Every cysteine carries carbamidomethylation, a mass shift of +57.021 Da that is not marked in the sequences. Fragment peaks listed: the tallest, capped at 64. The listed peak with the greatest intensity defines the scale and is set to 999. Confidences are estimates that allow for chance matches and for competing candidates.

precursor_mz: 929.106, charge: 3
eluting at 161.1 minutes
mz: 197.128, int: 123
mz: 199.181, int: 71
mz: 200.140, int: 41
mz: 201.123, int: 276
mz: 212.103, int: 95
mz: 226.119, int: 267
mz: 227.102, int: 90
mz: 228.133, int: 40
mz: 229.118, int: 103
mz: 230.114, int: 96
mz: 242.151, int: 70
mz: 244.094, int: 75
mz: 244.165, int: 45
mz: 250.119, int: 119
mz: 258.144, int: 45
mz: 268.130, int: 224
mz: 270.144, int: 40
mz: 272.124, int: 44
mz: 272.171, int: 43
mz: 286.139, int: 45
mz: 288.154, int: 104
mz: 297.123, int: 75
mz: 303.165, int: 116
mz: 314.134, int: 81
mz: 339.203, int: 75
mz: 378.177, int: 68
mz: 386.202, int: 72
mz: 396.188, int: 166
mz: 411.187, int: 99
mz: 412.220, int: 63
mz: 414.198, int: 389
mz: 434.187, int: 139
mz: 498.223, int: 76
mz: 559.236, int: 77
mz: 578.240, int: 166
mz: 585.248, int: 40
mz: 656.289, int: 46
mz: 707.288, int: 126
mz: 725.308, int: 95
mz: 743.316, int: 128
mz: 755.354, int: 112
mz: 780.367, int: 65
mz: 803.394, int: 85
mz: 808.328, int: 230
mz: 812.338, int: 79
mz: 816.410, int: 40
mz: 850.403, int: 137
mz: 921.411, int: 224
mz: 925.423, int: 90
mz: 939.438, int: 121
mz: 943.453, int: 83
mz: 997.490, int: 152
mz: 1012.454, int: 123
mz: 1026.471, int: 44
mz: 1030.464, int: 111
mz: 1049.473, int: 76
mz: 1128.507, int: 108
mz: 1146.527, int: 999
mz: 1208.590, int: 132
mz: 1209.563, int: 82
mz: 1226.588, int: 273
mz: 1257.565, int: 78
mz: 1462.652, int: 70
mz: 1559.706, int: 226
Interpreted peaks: 297.12 is y2, 434.19 is y3, 578.24 is y5, 707.29 is y6, 808.33 is y7, 921.41 is y8, 1049.47 is y9, 1146.53 is y10, 1462.65 is y13, 1559.71 is y14, 780.37 is y14²⁺, 201.12 is b2, 288.15 is b3, 943.45 is b10, 1030.46 is b11, 1226.59 is b13, 1128.51 is y10-H2O, 1257.57 is y11-NH3, 270.14 is b3-H2O, 925.42 is b10-H2O, 1012.45 is b11-H2O, 1208.59 is b13-H2O, 197.13 is int PV, 212.10 is int TQ-H2O, 226.12 is int QP, 227.10 is int PE, 230.11 is int TQ, 242.15 is int QL, 268.13 is int PST-H2O, 272.12 is int SPS, 286.14 is int PST, 314.13 is int SPE, 339.20 is int PQL, 411.19 is int PSPE, 414.20 is int PSTQ, 559.24 is int PESSAS, 585.25 is int PSPESS
Best match: SLSPSPESSASPVPSTQPQLTEGSHFM
Match probability: 99%
Modified residues: none
Monoisotopic mass: 2784.2912 Da
Bond coverage: 14 of 26
Observed mass: 2784.296 Da
Order not fixed by the main ion series: S1-L2, P4-A10, P12-V13, S15-Q17, G23-S24, F26-M27

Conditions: Derived from Homo sapiens. Recorded for this sample: material: cell line; strain: HEYA8. Precursors were fragmented using HCD.